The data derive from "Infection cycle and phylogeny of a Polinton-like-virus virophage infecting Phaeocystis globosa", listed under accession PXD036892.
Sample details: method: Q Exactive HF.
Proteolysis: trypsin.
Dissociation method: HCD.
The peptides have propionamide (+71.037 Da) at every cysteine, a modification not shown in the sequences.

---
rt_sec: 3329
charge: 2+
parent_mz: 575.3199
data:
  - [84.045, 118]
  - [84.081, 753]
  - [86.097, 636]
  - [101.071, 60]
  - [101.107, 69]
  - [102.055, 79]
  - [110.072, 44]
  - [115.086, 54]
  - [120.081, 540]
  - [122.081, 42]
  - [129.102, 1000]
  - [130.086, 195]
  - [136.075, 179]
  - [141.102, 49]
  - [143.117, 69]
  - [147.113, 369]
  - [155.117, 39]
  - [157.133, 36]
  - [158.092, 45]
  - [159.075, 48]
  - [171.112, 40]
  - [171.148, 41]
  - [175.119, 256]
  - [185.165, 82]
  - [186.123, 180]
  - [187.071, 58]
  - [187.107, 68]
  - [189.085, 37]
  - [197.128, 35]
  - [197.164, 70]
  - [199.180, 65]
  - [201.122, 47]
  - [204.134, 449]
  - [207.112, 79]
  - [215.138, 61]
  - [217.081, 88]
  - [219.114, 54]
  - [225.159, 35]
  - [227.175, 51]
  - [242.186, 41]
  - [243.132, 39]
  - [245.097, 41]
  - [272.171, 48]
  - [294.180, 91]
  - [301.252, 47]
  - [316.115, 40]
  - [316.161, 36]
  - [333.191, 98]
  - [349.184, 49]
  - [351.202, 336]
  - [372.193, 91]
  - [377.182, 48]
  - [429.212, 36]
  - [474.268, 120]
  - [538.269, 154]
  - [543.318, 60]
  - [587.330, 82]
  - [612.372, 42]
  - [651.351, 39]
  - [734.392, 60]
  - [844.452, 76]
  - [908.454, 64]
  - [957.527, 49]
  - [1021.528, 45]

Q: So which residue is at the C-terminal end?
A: That is lysine (K).

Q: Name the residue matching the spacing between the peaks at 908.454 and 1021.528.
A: Measured gap 113.074 versus residue mass 113.084: a match to leucine or isoleucine (L/I).

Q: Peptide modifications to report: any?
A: Modified: yes (oxidation on M7).

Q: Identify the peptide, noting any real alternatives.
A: KLEQLPM(ox)FK (firm)

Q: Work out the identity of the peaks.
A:
imm. E-H2O: 84.045
imm. K-NH3: 84.081
imm. L/I: 86.097
imm. Q: 101.071
a1: 101.107
imm. E: 102.055
imm. F: 120.081
y1-H2O: 129.102
y1-NH3: 130.086
y1: 147.113
b2-NH3: 225.159
b2: 242.186
y2: 294.180
y4-CH4SO: 474.268
y4: 538.269
parent-CH4SO++: 543.318
b5: 612.372
y5: 651.351
y7-CH4SO: 844.452
y7: 908.454
y8: 1021.528

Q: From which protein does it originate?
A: PCI domain-containing protein (PANT1444_LOCUS13796, A0A7S0EX62, Phaeocystis antarctica), residues 320 to 328.

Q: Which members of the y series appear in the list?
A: y1, y2, y4, y5, y7 and y8.